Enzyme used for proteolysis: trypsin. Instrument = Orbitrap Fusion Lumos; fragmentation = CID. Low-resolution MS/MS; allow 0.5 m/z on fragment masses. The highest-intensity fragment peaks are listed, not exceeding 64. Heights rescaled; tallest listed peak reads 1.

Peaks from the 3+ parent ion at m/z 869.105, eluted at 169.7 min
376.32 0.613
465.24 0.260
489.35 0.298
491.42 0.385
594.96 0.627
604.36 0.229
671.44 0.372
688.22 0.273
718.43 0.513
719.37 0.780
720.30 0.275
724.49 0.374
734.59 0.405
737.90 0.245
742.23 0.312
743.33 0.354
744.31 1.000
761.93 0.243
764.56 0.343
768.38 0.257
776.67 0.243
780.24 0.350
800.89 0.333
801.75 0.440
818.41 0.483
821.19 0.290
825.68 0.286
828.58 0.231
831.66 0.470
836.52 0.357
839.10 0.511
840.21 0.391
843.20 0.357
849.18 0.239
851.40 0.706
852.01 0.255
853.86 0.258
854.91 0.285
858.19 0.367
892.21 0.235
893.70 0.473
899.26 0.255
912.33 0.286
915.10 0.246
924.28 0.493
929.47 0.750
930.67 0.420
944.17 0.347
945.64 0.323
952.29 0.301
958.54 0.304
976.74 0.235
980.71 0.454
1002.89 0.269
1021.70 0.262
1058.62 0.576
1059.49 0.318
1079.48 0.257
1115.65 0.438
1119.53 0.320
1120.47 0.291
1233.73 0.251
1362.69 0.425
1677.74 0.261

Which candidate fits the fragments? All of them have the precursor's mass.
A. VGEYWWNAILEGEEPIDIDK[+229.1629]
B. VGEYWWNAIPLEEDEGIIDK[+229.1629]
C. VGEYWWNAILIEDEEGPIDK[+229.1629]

A - VGEYWWNAILEGEEPIDIDK[+229.1629].

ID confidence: firm, 99%
Matched peaks:
376.32 → y1
491.42 → y2
604.36 → y3
719.37 → y4
929.47 → y6
465.24 → y6^2
1058.62 → y7
744.31 → y11^2
800.89 → y12^2
1079.48 → y16^2
821.19 → b6
1119.53 → b9
839.10 → b14^2
944.17 → b16^2
1115.65 → b19^2
720.30 → y4 13C
930.67 → y6 13C
1059.49 → y7 13C